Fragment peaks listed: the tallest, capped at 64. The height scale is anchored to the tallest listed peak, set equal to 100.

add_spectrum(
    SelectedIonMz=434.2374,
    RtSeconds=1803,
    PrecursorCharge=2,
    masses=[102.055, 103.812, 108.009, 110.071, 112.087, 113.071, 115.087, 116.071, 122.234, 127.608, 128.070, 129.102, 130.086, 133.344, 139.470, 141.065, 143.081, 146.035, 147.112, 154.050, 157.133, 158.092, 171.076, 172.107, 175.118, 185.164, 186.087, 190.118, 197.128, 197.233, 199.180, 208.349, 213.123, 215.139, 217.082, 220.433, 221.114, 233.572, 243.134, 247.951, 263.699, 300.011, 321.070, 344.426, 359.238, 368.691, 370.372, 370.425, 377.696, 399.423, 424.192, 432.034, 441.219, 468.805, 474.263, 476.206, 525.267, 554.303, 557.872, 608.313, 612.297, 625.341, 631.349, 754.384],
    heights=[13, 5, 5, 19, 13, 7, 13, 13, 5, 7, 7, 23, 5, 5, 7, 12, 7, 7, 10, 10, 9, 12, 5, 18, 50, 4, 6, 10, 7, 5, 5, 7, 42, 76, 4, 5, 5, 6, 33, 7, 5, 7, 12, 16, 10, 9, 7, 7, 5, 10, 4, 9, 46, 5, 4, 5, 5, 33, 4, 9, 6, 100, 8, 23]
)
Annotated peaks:
ion	m/z
y1 +R	175.12
y3 +HE	441.22
y4 +L	554.30
y5 +A	625.34
y6 +E	754.38
y6²⁺	377.70
b2 +LE	243.13
y1-NH3	158.09
y3-NH3	424.19
y5-NH3	608.31
y6-H2O²⁺	368.69
a2	215.14
imm. E	102.06
imm. H	110.07
imm. R-NH3	112.09
Proposed sequence: LEALHER - 99%
Formula: C37H62N12O12; Monoisotopic mass: 866.4610 Da; Error: -0.9 ppm; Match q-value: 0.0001; Protein match: Peptide chain release factor 1 (prfA, P0A7I2); Position in protein: 9-15; Precursor neutral mass: 866.460 Da; Stretches of unproven order: H5-E6

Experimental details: Sample details: material: cell-free expression reaction (PURE system); time: 16 h at 37 °C; extract: tryptic digest. Enzyme used for proteolysis: trypsin. The peptides were measured on Q Exactive.